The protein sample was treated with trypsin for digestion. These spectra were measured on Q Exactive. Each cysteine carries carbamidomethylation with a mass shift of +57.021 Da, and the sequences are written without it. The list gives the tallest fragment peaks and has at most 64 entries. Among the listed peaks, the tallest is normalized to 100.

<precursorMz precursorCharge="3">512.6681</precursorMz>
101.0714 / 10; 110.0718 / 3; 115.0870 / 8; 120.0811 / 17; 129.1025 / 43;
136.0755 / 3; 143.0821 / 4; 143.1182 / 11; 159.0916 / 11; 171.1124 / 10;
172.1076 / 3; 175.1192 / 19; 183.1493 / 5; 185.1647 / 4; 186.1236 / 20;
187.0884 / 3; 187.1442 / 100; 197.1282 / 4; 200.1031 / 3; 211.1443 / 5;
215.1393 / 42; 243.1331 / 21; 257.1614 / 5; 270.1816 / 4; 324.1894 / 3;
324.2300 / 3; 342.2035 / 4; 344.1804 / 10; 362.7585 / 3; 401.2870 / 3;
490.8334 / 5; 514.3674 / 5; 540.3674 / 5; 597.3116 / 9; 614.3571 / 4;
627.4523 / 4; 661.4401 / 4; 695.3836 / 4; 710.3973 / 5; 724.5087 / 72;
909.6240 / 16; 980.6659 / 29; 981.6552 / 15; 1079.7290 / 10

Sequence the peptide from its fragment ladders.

The precursor is at m/z 512.6681, its charge is 3+, and its neutral mass is 1534.982 Da.

y ions in order from the C-terminus, measured from water plus a proton (19.018):
y1 175.1192: +156.1014 = R
y3 401.2870: +226.1678 = possibly L/I + L/I
y4 514.3674: +113.0804 = L/I
y5 627.4523: +113.0849 = L/I
y6 724.5087: +97.0564 = P
y8 909.6240: +185.1153 = possibly G + K
y9 980.6659: +71.0419 = A
y10 1079.7290: +99.0631 = V
From the last y ion to the intact peptide (MH+): 456.26 = residues not identified by this step

From the N-terminus, the b series, with one proton (1.007) as its origin:
b2 215.1393: +214.1320 = possibly L/I + T
b3 344.1804: +129.0411 = E

The complement of y 1079.7290 lies 113.09 from b 344.1804: L/I

Reading, N- to C-terminus: <gap 214.1320>ELVA<gap 185.1153>PLL<gap 226.1678>R (unresolved stretches are given as masses). L is written for L/I.

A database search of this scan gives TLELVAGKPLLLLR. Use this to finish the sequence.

TL accounts for the 214.1320 gap (calc. 214.132).
GK accounts for the 185.1153 gap (calc. 185.116).
LL accounts for the 226.1678 gap (calc. 226.168).
The whole peptide comes to 1534.981 Da, against 1534.982 measured.

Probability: 99%
Fragment ions:
143.1182 → int. VA-28
171.1124 → int. VA
175.1192 → y1
183.1493 → int. PL-28
186.1236 → int. GK
187.1442 → a2
197.1282 → b2-18
211.1443 → int. PL
215.1393 → b2
243.1331 → int. LE
257.1614 → int. AGK
324.1894 → int. ELV-18
324.2300 → int. PLL
342.2035 → int. ELV
344.1804 → b3
362.7585 → y6^2
401.2870 → y3
490.8334 → y9^2
514.3674 → y4
540.3674 → y10^2
627.4523 → y5
661.4401 → y12^2
724.5087 → y6
909.6240 → y8
980.6659 → y9
1079.7290 → y10